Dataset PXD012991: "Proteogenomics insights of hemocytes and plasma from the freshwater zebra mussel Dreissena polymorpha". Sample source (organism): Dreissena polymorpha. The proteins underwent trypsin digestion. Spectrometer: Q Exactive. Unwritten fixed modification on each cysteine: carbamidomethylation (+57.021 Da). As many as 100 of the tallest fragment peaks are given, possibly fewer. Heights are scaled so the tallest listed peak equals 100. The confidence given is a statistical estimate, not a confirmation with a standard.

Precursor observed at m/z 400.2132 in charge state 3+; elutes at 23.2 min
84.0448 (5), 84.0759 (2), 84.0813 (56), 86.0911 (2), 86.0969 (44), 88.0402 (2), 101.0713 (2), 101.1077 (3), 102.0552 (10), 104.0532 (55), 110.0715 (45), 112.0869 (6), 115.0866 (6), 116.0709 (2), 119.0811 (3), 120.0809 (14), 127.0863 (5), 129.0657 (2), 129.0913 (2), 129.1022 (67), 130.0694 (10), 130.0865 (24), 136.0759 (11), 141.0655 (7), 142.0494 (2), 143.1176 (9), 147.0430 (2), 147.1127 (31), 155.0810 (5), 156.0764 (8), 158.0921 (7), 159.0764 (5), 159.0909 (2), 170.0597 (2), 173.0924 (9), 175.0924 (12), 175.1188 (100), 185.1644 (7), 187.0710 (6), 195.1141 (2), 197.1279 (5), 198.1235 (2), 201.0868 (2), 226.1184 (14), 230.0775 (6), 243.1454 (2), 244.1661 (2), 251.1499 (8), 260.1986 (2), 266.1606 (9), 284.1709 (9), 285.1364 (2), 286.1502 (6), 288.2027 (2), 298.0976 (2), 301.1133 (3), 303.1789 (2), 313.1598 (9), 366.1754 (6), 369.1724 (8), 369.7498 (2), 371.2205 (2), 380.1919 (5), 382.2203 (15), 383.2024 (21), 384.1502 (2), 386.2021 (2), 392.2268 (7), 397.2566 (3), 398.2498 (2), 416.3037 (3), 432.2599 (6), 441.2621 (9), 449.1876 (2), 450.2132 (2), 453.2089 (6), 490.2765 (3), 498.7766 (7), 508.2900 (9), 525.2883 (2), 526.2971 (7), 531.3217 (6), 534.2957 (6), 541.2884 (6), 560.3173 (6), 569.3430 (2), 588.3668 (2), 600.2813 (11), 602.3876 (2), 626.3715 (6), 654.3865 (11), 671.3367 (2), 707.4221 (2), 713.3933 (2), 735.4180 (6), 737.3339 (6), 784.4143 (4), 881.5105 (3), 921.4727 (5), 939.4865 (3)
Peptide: MADGGLKELHK 99%
Modifications: none | Calculated mass: 1197.6176 Da | Mass error: +0.1 ppm | Explained intensity: 50% | Backbone bonds with an ion: 8 of 10 | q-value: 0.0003 | Organism: Dreissena polymorpha | Neutral mass: 1197.618 Da | Order taken from the database: G4-L6
Peaks accounted for: 129.1022 is y(1)-H2O, 84.0813 is immonium K-NH3, 104.0532 is immonium M, 110.0715 is immonium H, 86.0969 is immonium L/I, 147.1127 is y(1), 130.0865 is y(1)-NH3, 175.0924 is a(2), 654.3865 is y(5), 102.0552 is immonium E, 441.2621 is y(8)++, 508.2900 is y(4)-H2O, 266.1606 is y(2)-H2O, 284.1709 is y(2), 498.7766 is y(9)++, 526.2971 is y(4), 534.2957 is y(10)++, 432.2599 is y(8)-H2O++, 230.0775 is internal DGG, 380.1919 is internal ELH, 84.0448 is immonium E-H2O, 301.1133 is internal ADGG, 397.2566 is y(3), 881.5105 is y(8), 101.1077 is immonium K, 525.2883 is y(10)-H2O++, 88.0402 is immonium D